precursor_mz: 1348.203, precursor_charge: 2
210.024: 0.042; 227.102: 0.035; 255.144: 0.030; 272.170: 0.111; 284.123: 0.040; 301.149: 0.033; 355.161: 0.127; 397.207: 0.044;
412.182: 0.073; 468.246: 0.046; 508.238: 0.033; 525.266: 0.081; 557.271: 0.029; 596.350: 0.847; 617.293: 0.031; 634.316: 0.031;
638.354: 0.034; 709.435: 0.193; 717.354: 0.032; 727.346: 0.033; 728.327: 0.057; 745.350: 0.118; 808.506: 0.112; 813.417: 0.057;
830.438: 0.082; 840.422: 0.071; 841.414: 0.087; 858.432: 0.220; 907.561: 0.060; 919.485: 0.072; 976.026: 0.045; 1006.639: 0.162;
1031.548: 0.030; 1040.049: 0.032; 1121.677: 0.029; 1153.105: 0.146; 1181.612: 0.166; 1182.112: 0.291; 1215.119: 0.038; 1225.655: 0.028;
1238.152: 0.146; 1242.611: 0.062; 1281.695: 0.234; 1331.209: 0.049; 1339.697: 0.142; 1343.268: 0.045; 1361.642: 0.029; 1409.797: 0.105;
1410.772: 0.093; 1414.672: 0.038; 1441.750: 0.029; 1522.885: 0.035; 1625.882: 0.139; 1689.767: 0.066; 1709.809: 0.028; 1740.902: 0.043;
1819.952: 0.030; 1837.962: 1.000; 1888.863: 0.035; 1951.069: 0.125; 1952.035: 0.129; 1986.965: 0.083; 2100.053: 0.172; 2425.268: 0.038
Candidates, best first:
1. GYLGPEQLPDCLKGCDVVVIPAGVPR, probability 99%
Mods: none | Molecular formula: C120H195N31O35S2 | Theoretical neutral mass: 2694.3873 Da | Share of listed intensity explained: 86% | Bonds covered: 18 of 25 | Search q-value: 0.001 | Precursor neutral mass: 2694.391 Da | Order not shown by the fragments: G1-Y2, P5-E6, G14-C15, P21-V24, P25-R26
Fragment annotation: internal PE (227.10), y2-NH3 (255.14), y2 (272.17), internal GPE (284.12), internal PEQ (355.16), internal LGPE (397.21), internal GPEQ (412.18), internal PEQL (468.25), internal PDCLK (557.27), y6 (596.35), b6 (617.29), y7 (709.44), a7 (717.35), b7-H2O (727.35), b7-NH3 (728.33), b7 (745.35), y8 (808.51), a8 (830.44), b8-H2O (840.42), b8-NH3 (841.41), b8 (858.43), y9 (907.56), y18^2+ (919.49), y19^2+ (976.03), y10 (1006.64), y20-NH3^2+ (1031.55), y20^2+ (1040.05), y11 (1121.68), y22^2+ (1153.11), y23^2+ (1181.61), y23^2+ isotope (1182.11), y24^2+ (1238.15), y13 (1281.70), precursor-NH3^2+ (1339.70), y14 (1409.80), y15 (1522.89), y16 (1625.88), b16 (1689.77), y17 (1740.90), y18-H2O (1819.95), y18 (1837.96), y19 (1951.07), b19 (1986.97), b20 (2100.05)

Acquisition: The study covers Homo sapiens and Mus musculus. Proteins were proteolysed with trypsin. The instrument was Q Exactive.